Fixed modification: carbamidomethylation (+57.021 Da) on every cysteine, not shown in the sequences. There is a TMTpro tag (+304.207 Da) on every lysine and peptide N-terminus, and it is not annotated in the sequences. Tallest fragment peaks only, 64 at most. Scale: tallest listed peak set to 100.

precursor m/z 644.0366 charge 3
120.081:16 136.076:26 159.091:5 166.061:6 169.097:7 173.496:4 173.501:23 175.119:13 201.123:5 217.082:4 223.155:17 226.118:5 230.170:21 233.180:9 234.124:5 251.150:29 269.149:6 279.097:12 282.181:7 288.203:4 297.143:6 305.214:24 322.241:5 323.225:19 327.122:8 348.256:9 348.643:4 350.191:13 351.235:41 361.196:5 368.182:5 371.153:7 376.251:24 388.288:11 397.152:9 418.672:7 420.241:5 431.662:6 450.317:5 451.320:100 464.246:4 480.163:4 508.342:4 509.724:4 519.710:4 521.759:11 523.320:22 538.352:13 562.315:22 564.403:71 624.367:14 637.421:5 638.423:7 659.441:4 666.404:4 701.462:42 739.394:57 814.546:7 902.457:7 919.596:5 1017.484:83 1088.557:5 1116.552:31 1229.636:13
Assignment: AFTDYDVIHLK
P(correct): 0.99
PTMs: only the fixed ones
Formula: C78[13C]14H142N16[15N]4O24
Calculated mass: 1929.0857 Da
Error: +1.2 ppm
Explained intensity: 67%
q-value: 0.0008
Interpreted peaks:
| m/z | ion |
|---|---|
| 451.320 | y1 |
| 1017.484 | b6 |
| 564.403 | y2 |
| 739.394 | b4 |
| 701.462 | y3 |
| 351.235 | y3^2+ |
| 1116.552 | b7 |
| 251.150 | internal IH |
| 136.076 | immonium Y |
| 376.251 | b1 |
| 305.214 | whole tag |
| 523.320 | b2 |
| 223.155 | internal IH-28 |
| 120.081 | immonium F |
| 624.367 | b3 |
| 1229.636 | b8 |
| 279.097 | internal DY |
| 348.256 | a1 |
| 814.546 | y4 |
| 902.457 | b5 |
| 1088.557 | a7 |
| 217.082 | internal TD |

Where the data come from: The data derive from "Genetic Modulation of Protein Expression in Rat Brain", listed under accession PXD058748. Sample source (organism): Rattus norvegicus. Recorded for this sample: material: whole brain. The protease here was trypsin. Acquisition: HCD on Orbitrap Fusion.